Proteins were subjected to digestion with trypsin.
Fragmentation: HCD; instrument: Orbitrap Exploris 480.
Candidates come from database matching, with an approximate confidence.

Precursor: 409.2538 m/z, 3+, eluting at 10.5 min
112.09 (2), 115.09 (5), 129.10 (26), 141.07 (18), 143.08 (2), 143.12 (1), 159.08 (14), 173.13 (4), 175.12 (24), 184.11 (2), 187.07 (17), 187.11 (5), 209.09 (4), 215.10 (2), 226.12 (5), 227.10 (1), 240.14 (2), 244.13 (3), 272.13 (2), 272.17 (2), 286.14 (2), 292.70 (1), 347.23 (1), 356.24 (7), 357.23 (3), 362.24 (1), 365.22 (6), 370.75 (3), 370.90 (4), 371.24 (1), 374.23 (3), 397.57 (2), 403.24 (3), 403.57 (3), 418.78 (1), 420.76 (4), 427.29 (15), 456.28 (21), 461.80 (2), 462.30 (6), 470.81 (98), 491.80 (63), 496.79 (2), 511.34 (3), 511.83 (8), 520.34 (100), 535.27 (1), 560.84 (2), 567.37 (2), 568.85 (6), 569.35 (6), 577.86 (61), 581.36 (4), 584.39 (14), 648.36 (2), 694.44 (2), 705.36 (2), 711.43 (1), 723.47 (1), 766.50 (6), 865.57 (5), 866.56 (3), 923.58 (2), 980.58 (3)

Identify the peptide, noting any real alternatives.
ADVSLRPALKR
Conf.: 99%

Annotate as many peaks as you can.
Imm-R-NH3 = 112.09 | a(2) = 159.08 | y(1) = 175.12 | b(2) = 187.07 | int VS = 187.11 | int DV = 215.10 | b(3) = 286.14 | y(5)++ = 292.70 | y(9)+++ = 347.23 | int SLR = 357.23 | y(6)-NH3++ = 362.24 | y(6)++ = 370.75 | y(7)-NH3++ = 418.78 | y(7)++ = 427.29 | y(8)-H2O++ = 461.80 | y(8)-NH3++ = 462.30 | y(8)++ = 470.81 | y(9)-H2O++ = 511.34 | y(9)-NH3++ = 511.83 | y(9)++ = 520.34 | y(10)-H2O++ = 568.85 | y(10)-NH3++ = 569.35 | y(10)++ = 577.86 | y(5) = 584.39 | y(6)-NH3 = 723.47 | y(8)-NH3 = 923.58